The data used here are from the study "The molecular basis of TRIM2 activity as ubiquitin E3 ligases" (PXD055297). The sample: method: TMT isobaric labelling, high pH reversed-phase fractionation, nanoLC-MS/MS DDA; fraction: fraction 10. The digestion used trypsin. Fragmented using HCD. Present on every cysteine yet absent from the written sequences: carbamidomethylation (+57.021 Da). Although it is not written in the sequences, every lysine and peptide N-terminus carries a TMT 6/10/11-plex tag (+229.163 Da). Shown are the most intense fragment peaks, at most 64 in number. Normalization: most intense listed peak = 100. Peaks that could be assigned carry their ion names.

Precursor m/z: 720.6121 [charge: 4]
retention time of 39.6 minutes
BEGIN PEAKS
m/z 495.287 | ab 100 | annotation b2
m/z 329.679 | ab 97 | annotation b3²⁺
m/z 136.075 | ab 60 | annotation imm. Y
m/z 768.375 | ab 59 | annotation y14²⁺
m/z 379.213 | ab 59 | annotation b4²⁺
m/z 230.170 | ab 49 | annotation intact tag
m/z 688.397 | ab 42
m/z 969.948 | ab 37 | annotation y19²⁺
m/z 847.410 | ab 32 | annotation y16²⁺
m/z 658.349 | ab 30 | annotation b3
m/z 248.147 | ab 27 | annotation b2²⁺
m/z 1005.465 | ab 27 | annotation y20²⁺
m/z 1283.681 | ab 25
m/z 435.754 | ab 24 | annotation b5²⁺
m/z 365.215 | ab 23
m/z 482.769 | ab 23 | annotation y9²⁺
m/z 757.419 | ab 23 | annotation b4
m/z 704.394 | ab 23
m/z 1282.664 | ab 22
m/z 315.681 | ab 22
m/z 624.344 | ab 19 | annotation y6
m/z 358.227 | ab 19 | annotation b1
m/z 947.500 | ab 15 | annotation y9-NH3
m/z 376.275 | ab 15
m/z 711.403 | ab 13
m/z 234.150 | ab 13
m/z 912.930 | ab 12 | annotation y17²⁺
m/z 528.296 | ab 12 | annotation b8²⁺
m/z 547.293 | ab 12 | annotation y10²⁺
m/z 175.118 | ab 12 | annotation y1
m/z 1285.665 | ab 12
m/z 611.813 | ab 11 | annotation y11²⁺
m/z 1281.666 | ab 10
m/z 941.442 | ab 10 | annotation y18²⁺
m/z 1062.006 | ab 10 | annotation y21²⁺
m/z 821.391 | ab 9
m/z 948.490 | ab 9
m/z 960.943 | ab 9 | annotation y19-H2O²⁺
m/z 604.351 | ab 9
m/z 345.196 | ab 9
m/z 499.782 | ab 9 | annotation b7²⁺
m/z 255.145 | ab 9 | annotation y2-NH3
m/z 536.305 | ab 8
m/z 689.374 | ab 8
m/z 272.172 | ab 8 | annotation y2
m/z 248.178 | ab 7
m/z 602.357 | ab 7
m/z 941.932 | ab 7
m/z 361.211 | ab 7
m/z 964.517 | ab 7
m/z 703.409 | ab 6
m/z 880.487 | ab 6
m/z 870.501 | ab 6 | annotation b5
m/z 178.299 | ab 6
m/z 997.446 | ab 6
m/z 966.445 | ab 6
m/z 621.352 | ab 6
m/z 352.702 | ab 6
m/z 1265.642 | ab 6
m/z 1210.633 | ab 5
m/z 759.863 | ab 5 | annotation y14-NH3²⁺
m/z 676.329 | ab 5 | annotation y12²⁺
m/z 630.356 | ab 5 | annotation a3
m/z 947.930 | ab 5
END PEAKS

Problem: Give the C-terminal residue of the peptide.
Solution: It is arginine (R).

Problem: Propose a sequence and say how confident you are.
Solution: QHYVLAGGMGTPSEEEPSRPSPAPR
Certainty: confident

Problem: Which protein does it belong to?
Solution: Huntingtin-interacting protein 1-related protein (Hip1r, Q9JKY5, Mus musculus), residues 1007 to 1031.

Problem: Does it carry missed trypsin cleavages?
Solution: No site was missed.

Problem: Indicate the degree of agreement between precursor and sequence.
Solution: The calculated value is m/z 720.6131, and the resulting error is -1.5 ppm.